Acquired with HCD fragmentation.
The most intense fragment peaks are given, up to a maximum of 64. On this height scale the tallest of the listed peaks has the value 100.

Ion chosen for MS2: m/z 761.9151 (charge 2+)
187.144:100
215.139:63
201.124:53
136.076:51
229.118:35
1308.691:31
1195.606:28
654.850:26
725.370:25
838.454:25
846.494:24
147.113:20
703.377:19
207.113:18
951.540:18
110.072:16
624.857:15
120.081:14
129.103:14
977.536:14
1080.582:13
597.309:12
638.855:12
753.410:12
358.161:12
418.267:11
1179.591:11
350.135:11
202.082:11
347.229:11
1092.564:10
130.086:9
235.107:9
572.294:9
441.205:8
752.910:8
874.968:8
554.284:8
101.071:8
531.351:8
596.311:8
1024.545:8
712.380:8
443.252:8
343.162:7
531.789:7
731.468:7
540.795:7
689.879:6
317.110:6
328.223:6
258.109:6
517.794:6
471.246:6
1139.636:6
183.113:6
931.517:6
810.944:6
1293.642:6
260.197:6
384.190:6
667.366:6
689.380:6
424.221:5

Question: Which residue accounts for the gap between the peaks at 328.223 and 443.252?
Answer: For a gap of 115.029, the match is aspartate (D), with residue mass 115.027.

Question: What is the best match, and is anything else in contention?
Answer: TILDELIQRGHEV
Posterior probability: 99%

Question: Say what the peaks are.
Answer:
187.144 → a2
215.139 → b2
229.118 → y2-H2O
1308.691 → y11
1195.606 → y10
654.850 → y11++
725.370 → y6
838.454 → y7
703.377 → b12++
951.540 → y8
110.072 → H immonium
1080.582 → y9
597.309 → y5
638.855 → b11++
753.410 → p-NH3++
358.161 → internal LDE
572.294 → b5
441.205 → y4
752.910 → p-H2O++
554.284 → b5-H2O
101.071 → Q immonium
443.252 → b4
531.789 → y9-H2O++
540.795 → y9++
328.223 → b3
471.246 → internal ILDE
1139.636 → b10
384.190 → y3
667.366 → b6-H2O

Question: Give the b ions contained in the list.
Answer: b2, b3, b4, b5, b10, b11 and b12.